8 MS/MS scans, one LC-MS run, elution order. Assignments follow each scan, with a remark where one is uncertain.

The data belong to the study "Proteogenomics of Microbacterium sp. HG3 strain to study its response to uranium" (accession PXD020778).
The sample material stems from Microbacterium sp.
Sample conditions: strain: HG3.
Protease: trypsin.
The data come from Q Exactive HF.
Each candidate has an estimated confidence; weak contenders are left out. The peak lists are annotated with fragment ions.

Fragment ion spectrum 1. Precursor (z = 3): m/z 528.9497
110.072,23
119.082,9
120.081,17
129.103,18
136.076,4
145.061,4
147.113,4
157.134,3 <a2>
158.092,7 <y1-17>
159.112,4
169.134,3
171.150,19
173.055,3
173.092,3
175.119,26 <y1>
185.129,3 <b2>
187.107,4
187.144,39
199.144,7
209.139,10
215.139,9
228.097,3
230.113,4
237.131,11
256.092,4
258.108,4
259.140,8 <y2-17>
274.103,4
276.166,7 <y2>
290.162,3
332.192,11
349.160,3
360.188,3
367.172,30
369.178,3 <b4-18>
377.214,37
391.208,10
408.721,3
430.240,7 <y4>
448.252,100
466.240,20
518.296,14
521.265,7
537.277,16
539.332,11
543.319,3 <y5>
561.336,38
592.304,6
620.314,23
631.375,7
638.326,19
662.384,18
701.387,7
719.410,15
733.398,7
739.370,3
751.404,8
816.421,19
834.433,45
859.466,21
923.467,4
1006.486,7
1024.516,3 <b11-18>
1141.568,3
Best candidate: IASDLAMPVGSIGPTR (confidence 40%); something unlisted (confidence 60%)

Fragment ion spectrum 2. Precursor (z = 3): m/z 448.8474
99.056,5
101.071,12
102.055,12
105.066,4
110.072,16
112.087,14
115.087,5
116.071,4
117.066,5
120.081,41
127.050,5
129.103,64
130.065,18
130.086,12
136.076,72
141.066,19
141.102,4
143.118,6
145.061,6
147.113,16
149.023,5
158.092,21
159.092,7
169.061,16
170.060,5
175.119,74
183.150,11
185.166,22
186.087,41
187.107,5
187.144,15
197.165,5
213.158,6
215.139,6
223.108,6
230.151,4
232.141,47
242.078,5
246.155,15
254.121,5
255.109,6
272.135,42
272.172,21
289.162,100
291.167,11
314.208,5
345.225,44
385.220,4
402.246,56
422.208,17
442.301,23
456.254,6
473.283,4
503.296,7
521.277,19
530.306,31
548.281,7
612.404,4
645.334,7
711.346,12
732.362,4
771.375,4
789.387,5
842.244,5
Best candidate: none found
A peptide near this m/z would explain some peaks: KAYGGAYIVMGSK (3+, m/z 448.91): y1 = 147.113, y3 = 291.167, y4 = 422.208, y5 = 521.277, b6 = 548.281, b7 = 711.346

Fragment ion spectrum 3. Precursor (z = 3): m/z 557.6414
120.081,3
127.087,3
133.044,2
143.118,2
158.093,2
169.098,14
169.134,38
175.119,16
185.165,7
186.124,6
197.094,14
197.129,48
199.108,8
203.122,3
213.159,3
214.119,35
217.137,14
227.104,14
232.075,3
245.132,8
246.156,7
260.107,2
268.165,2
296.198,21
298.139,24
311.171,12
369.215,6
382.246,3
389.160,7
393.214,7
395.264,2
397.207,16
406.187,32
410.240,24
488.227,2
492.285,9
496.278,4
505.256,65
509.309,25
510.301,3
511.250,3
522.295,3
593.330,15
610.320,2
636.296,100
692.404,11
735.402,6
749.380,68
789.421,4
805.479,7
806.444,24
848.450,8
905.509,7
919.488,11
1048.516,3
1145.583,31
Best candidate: not identified

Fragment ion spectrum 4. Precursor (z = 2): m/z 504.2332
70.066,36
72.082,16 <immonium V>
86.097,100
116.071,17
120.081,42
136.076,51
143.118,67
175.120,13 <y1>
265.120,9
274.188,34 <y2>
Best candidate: GM(+15.99)ERDEVR (confidence 55%); something unlisted (confidence 45%)

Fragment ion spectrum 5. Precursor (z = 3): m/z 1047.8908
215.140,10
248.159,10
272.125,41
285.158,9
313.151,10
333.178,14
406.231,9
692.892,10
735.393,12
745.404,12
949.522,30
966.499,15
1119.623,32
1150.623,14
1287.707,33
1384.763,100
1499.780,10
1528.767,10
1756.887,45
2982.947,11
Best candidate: not identified

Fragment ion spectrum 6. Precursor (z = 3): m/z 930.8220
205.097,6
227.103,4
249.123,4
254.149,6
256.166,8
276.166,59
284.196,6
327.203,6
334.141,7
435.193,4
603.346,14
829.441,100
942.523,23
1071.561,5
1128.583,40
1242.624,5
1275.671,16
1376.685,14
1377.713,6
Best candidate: unknown
A peptide near this m/z would explain some peaks: IAAASLEQTGLTAWTFGELPEVLDTR (3+, m/z 930.48): b3 = 256.166, y2 = 276.166, b4 = 327.203, y5 = 603.346, y7 = 829.441, y8 = 942.523, y9 = 1071.561, y10 = 1128.583

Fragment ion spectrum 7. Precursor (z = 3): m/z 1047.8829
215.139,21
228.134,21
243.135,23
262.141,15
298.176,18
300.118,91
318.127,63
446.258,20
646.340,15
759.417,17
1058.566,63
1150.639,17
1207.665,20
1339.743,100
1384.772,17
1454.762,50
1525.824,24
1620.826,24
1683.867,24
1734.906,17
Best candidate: none found

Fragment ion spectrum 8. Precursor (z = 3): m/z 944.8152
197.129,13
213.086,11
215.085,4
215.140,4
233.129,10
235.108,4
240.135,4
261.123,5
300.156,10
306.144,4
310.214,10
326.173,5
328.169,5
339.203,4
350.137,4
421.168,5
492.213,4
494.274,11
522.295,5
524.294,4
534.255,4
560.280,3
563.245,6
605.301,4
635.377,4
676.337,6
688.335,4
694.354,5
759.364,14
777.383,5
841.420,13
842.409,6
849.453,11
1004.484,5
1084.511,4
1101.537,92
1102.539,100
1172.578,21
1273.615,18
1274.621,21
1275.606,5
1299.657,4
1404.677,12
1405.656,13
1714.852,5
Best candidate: no reliable match